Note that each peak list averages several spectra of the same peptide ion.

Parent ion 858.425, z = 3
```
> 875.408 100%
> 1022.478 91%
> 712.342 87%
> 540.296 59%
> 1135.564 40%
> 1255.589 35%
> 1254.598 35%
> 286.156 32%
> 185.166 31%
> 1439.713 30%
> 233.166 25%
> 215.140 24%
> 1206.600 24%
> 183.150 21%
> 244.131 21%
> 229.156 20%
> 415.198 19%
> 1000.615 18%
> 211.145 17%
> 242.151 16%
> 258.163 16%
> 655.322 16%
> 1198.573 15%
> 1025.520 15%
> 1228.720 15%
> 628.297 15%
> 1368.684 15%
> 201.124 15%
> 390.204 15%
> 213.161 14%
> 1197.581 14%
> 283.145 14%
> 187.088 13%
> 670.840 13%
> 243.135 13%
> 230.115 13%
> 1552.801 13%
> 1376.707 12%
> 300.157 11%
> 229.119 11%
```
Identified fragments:
mz,ion
540.296,y(4)
655.322,y(5)
712.342,y(6)
875.408,y(7)
1022.478,y(8)
1135.564,y(9)
1206.600,y(10)
1376.707,y(12)
286.156,b(2)
415.198,b(3)
1197.581,b(10)
1254.598,b(11)
258.163,a(2)
215.140,internal EI-CO
242.151,internal GLA
243.135,internal EI
390.204,internal EIF
1198.573,b(10) 13C
1255.589,b(11) 13C
Proposed sequence: VWEIFDHNGVGLALFYGDFFAR [firm]
Modifications: none | Molecular formula: C125H169N29O31 | Calculated mass: 2572.2539 Da | Share of listed intensity explained: 65% | Bonds covered: 11 of 21 | Organism: Escherichia coli | Stretches of unproven order: V1-W2, I4-V10, F19-R22

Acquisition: The sample was obtained from Escherichia coli. The spectra were recorded with HCD fragmentation.